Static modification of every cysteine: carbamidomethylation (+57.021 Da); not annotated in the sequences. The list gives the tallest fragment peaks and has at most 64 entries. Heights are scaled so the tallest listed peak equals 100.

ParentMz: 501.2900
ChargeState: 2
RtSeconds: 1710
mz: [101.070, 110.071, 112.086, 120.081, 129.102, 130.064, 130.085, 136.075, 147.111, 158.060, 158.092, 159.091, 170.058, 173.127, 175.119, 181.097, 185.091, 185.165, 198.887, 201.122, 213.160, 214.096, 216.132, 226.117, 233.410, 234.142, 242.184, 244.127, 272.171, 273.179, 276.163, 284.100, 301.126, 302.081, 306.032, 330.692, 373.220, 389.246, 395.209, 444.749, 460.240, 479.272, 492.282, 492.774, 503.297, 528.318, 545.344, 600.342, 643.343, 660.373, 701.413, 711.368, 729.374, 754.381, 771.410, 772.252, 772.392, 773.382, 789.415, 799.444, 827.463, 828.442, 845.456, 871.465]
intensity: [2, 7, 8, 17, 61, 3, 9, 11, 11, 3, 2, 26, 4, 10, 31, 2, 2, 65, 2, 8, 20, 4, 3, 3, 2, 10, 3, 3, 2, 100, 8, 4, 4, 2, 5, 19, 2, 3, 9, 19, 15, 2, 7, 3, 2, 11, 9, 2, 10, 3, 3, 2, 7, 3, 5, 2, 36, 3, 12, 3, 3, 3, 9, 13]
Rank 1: LVEDLRTR (98%)
Modified residues: none
Formula: C42H76N14O14
Theoretical neutral mass: 1000.5665 Da
Bonds covered: 6 of 7
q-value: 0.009
Protein's organism: Homo sapiens
Measured neutral mass: 1000.565 Da
Order not shown by the fragments: L5-R6
Explained peaks:
* 112.086 = imm(R-NH3)
* 158.092 = y1-NH3
* 175.119 = y1
* 185.165 = a2
* 213.160 = b2
* 273.179 = y4^2
* 276.163 = y2
* 330.692 = y5^2
* 395.209 = y6^2
* 444.749 = y7^2
* 492.282 = parent-H2O^2
* 492.774 = parent-NH3^2
* 528.318 = y4-NH3
* 545.344 = y4
* 643.343 = y5-NH3
* 660.373 = y5
* 771.410 = y6-H2O
* 772.392 = y6-NH3
* 789.415 = y6
* 827.463 = b7
* 871.465 = y7-NH3

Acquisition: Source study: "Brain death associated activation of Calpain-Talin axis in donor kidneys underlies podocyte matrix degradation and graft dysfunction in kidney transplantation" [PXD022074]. Sample source (organism): Homo sapiens. Conditions of this sample: run type: fraction series; material: kidney cortex biopsy, pooled; fraction: gel slice 13. Proteins were subjected to digestion with trypsin. Spectrometer: Q Exactive HF.